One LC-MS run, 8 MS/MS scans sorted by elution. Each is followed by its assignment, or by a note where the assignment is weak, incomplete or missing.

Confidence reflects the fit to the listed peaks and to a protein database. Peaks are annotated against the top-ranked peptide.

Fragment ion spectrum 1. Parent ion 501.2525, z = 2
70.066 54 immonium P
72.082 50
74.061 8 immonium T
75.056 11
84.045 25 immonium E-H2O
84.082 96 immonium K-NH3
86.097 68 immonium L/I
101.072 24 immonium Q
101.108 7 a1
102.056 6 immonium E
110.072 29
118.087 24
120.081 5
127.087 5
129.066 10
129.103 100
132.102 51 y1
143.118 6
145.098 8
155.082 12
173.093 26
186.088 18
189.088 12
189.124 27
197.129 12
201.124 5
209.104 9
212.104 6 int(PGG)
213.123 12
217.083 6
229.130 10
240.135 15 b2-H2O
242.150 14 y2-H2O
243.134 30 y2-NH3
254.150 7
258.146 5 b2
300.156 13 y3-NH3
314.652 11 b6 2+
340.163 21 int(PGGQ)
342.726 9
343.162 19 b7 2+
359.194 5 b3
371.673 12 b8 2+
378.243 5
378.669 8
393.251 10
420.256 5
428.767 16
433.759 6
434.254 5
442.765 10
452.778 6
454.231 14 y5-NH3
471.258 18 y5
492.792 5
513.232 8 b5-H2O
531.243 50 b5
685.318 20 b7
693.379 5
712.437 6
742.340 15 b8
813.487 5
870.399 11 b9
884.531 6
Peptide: KETGDPGGQL (99%)
Formula: C41H68N12O17; Theoretical neutral mass: 1000.4825 Da; Cleavages seen: 7 of 9; Protein's organism: Homo sapiens

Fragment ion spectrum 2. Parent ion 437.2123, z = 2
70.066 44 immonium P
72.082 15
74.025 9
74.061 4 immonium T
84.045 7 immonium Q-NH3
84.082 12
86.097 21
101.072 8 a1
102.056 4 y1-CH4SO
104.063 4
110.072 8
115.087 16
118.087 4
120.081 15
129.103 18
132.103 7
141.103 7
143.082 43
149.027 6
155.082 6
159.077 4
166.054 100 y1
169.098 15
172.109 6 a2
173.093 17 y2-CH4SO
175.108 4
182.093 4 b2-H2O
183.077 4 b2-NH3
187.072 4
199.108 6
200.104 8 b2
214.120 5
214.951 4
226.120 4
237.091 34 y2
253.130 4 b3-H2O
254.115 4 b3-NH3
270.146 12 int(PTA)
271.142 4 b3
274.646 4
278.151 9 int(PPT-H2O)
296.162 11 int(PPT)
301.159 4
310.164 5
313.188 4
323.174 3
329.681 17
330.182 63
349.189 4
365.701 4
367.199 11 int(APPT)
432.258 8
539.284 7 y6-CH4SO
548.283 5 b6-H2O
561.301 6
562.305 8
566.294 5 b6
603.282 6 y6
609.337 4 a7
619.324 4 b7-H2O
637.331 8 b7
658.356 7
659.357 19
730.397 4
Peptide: QAAPPTAAM[+15.9949] (99%)
Formula: C36H60N10O13S; Theoretical neutral mass: 872.4062 Da; Cleavages seen: 5 of 8; Protein's organism: Homo sapiens

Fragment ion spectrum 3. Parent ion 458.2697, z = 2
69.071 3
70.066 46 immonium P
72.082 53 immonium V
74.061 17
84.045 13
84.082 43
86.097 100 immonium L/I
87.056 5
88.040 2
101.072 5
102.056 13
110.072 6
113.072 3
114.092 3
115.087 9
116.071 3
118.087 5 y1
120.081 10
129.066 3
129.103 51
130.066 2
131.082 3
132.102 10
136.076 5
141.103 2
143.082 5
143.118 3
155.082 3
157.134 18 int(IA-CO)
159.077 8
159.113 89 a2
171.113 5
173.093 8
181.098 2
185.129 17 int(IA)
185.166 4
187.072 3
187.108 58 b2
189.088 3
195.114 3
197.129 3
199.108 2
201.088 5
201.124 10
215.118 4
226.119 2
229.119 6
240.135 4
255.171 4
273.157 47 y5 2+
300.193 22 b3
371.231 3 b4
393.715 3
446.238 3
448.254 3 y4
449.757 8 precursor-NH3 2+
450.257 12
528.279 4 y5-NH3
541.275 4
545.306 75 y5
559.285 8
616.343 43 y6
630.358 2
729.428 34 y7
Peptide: SVIAPSRSV (99%)
Formula: C39H70N12O13; Theoretical neutral mass: 914.5185 Da; Cleavages seen: 5 of 8; Protein's organism: Homo sapiens

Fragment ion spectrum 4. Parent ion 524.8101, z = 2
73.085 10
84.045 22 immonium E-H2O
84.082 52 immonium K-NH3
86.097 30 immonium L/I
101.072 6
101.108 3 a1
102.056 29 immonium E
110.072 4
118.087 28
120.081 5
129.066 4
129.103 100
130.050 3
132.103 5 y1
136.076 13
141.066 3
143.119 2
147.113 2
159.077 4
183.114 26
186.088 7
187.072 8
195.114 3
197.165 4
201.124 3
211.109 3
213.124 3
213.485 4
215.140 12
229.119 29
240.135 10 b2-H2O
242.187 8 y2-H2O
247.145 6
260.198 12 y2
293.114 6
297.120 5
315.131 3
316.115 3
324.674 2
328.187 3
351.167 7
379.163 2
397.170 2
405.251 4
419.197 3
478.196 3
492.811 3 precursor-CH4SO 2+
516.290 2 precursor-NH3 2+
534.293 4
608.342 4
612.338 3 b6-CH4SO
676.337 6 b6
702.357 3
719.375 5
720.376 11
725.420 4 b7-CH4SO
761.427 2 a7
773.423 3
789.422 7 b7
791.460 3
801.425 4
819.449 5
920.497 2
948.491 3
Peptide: KESM[+15.9949]AIIKL (90%)
Formula: C46H85N11O14S; Theoretical neutral mass: 1047.5998 Da; Cleavages seen: 3 of 8; Protein's organism: Homo sapiens

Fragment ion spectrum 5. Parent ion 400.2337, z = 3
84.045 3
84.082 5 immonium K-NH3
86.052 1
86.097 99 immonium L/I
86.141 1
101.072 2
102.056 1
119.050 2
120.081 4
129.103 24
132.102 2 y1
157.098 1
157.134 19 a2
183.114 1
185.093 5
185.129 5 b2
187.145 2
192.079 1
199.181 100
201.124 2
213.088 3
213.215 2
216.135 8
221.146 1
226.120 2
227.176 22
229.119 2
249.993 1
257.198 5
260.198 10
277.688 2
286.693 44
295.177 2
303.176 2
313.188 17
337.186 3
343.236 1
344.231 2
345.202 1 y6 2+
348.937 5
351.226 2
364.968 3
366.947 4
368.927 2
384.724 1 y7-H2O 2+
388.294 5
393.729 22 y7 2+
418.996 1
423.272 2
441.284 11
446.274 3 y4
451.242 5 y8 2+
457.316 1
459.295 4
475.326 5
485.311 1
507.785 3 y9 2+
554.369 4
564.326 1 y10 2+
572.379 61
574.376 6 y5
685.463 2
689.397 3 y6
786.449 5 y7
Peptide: ALLDPDKGTRL (99%)
Formula: C52H91N15O17; Theoretical neutral mass: 1197.6717 Da; Cleavages seen: 8 of 10; Protein's organism: Homo sapiens

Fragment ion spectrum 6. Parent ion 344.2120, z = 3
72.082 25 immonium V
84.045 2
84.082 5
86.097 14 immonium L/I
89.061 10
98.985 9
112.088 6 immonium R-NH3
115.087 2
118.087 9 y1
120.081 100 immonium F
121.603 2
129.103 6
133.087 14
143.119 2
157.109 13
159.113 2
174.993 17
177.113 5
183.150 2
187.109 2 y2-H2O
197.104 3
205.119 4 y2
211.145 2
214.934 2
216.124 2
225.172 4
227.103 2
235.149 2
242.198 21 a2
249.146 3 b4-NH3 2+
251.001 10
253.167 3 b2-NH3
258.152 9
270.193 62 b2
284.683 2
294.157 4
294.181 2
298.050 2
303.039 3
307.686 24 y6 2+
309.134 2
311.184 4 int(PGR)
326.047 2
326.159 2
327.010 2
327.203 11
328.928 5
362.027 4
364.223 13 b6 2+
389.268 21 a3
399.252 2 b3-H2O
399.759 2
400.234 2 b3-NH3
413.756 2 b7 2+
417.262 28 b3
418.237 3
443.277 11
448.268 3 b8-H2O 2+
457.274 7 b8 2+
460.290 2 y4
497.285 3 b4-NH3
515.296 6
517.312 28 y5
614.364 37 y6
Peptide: RLFPGRVSV (99%)
Formula: C47H79N15O11; Theoretical neutral mass: 1029.6083 Da; Cleavages seen: 7 of 8; Protein's organism: Homo sapiens

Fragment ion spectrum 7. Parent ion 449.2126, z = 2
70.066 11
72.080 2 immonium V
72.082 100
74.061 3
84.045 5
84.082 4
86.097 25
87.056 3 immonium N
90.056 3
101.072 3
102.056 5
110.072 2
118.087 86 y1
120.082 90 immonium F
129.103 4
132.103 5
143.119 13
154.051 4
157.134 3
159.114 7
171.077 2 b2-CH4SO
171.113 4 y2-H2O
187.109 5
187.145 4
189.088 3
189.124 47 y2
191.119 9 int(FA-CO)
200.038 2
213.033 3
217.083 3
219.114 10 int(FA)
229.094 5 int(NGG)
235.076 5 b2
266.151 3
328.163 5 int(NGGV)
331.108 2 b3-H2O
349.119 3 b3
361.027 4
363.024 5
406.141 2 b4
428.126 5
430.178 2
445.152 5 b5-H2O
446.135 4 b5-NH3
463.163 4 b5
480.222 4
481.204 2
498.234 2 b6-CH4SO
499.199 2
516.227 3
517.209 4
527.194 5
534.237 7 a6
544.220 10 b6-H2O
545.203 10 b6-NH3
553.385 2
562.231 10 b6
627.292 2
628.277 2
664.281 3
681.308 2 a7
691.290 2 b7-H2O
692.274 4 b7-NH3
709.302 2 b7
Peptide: SM[+15.9949]NGGVFAV (99%)
Formula: C38H60N10O13S; Theoretical neutral mass: 896.4062 Da; Cleavages seen: 7 of 8; Protein's organism: Homo sapiens

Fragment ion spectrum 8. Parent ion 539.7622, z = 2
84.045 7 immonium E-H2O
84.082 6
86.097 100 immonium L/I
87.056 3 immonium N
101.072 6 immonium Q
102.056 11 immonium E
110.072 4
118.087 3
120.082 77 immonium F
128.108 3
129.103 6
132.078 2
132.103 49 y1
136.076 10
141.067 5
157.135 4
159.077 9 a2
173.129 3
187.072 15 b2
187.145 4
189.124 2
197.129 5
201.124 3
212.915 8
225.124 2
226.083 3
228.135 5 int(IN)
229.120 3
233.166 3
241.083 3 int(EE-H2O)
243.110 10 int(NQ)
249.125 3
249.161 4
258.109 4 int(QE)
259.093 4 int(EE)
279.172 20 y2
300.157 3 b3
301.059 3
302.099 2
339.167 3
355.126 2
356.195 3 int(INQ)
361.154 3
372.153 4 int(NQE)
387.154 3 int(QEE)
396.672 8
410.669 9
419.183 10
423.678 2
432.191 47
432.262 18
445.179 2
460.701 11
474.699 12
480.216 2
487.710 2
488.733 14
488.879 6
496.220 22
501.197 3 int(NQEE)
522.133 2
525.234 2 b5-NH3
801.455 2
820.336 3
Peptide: GEINQEEFI (75%)

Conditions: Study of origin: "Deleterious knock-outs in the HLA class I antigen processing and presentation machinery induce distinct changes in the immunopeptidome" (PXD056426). Organism(s): Homo sapiens. Sample details: strain: HAP1; material: cultured cells; extract: HLA class I immunopeptides (W6/32 immunoprecipitation). Keep in mind that nobody digested this sample with a protease before measuring it. Fragmentation by HCD; spectra measured on Q Exactive HF.